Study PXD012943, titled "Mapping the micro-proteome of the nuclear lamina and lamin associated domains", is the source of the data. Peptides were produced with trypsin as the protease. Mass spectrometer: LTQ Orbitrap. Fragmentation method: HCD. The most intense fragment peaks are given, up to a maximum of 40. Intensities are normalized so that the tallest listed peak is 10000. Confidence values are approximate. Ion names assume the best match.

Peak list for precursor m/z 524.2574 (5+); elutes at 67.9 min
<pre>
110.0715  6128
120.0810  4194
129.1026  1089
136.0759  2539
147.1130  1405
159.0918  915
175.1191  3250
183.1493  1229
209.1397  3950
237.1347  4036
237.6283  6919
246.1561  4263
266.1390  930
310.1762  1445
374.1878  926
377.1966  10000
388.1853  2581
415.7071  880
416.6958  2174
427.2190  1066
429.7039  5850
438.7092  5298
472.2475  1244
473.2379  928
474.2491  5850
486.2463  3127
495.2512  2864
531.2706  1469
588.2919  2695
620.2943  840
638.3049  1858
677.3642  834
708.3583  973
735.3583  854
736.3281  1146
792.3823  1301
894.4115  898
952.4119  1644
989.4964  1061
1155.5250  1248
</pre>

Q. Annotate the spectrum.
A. y1 +R (175.1191) | y2 +A (246.1561) | y3 +M (377.1966) | y4 +P (474.2491) | y4(2+) (237.6283) | y5 +G (531.2706) | y5(2+) (266.1390) | y6 +G (588.2919) | y7 +F (735.3583) | y8 +G (792.3823) | y9 +C[+57.0215] (952.4119) | b2 +HV (237.1347) | b5 +WSQ (638.3049) | b6(2+) +H (388.1853) | b7(2+) +T (438.7092) | b8 +L (989.4964) | b8(2+) (495.2512) | b12(2+) (708.3583) | b5-H2O (620.2943) | b7-H2O(2+) (429.7039) | b8-H2O(2+) (486.2463) | a2 (209.1397) | PITD internal (427.2190) | PITDLH internal (677.3642) | immonium H (110.0715) | immonium F (120.0810) | immonium W (159.0918)

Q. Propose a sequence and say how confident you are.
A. HVWSQHTLPITDLHC[+57.0215]GFGGPMAR (near certain, 99%)

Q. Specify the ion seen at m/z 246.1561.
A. The peak at m/z 246.1561 is assigned to y2, which represents the last 2 residues (AR), charge 1+.

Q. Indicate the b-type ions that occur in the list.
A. b2, b5, b6, b7, b8 and b12.